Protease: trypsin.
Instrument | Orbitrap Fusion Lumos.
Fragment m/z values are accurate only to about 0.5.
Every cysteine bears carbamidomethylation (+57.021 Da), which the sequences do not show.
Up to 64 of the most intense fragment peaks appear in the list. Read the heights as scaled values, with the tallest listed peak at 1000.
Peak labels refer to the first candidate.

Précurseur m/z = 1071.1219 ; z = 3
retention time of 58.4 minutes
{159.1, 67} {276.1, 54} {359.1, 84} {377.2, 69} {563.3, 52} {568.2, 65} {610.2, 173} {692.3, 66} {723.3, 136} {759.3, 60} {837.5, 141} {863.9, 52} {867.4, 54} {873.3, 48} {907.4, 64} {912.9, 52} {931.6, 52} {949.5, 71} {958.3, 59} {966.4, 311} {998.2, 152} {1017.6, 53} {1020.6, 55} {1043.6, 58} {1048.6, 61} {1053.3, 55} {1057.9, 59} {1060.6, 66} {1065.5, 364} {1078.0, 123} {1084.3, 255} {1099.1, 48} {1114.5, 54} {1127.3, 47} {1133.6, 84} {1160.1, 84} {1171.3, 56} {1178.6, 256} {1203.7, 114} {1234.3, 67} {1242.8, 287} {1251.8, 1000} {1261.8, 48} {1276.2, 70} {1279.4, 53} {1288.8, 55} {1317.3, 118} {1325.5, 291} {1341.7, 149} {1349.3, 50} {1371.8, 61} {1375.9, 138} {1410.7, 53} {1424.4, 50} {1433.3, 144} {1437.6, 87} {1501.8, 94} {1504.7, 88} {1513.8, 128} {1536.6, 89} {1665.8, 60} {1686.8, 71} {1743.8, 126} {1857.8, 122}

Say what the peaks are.
610.2 -> y5, 723.3 -> y6 +L, 837.5 -> y7 +N, 966.4 -> y8 +E, 1065.5 -> y9 +V, 1178.6 -> y10 +L, 1341.7 -> y11 +Y, 1501.8 -> y12 +C, 1686.8 -> y14 +GQ, 1743.8 -> y15 +G, 1857.8 -> y16 +N, 998.2 -> y17²⁺ +H, 1078.0 -> y18²⁺ +C, 1251.8 -> y21²⁺ +PSY, 1325.5 -> y22²⁺ +F, 1375.9 -> y23²⁺ +T, 1433.3 -> y24²⁺ +D, 563.3 -> b5, 1017.6 -> b17²⁺, 949.5 -> y8-NH3, 1242.8 -> y21-H2O²⁺, 692.3 -> b6-H2O, 1114.5 -> b19-H2O²⁺, 159.1 -> a2

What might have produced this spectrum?
SVCDTFPSYCHNGGQCYLVENLGAFCR (99%)

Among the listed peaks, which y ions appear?
y5, y6, y7, y8, y9, y10, y11, y12, y14, y15, y16, y17, y18, y21, y22, y23 and y24.

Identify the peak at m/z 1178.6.
m/z: 1178.6 | Ion: y10 | Description: the last 10 residues (LVENLGAFCR), charge 1+